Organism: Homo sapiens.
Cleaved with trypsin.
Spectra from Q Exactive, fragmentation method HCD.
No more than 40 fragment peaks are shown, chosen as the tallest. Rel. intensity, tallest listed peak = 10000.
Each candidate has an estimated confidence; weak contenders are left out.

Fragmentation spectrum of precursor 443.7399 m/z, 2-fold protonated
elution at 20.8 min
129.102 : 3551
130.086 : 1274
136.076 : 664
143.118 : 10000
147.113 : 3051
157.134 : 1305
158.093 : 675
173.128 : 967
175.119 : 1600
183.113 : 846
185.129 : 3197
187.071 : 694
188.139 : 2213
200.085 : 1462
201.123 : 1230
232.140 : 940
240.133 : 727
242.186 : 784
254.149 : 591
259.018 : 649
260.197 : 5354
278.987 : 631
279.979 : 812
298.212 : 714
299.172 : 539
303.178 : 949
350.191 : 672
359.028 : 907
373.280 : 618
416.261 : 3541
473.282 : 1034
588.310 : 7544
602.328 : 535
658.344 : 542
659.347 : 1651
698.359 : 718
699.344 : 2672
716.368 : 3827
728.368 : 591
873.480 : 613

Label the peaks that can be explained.
| m/z | ion |
|---|---|
| 175.119 | y1 +R |
| 232.140 | y2 +G |
| 303.178 | y3 +A |
| 416.261 | y4 +L |
| 588.310 | y6 +GD |
| 716.368 | y7 +Q |
| 299.172 | b2 +(cam)-IQ |
| 158.093 | y1-NH3 |
| 698.359 | y7-H2O |
| 699.344 | y7-NH3 |
| 143.118 | a1 |
| 157.134 | int(LA-CO) |
| 185.129 | int(LA) |

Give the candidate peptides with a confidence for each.
1. (cam)-IQGDLAGR (confidence 0.90)

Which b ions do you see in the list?
b2.

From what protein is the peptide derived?
Junctional adhesion molecule C (JAM3, Q9BX67), residues 84 to 91.

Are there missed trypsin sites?
Zero missed sites.

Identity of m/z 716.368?
That's y7 at m/z 716.368, in other words the last 7 residues (QGDLAGR), charge 1+.